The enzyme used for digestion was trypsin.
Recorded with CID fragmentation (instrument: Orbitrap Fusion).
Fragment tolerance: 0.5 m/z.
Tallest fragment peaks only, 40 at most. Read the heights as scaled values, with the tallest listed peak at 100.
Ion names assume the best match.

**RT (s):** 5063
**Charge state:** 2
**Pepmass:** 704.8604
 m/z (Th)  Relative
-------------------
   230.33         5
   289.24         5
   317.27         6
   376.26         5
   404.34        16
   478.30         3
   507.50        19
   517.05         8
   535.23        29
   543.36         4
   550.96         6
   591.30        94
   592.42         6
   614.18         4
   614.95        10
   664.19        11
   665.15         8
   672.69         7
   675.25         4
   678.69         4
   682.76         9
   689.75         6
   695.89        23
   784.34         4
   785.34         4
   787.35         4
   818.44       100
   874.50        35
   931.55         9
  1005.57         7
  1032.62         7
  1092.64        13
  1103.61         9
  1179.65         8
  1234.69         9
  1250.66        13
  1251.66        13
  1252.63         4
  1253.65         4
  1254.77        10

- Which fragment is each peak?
  - 317.27: b1
- 376.26: a2
- 404.34: b2
- 478.30: y4
- 535.23: b3
- 591.30: y5
- 592.42: y5 isotope
- 695.89: parent-H2O²⁺
- 818.44: b6
- 874.50: y8
- 931.55: b7
- 1005.57: y9
- 1032.62: b8
- 1092.64: y10
- 1103.61: b9
- 1234.69: b10

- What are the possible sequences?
  (+229.16)-SSMPADITAMR (firm)

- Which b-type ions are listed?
  b1, b2, b3, b6, b7, b8, b9 and b10.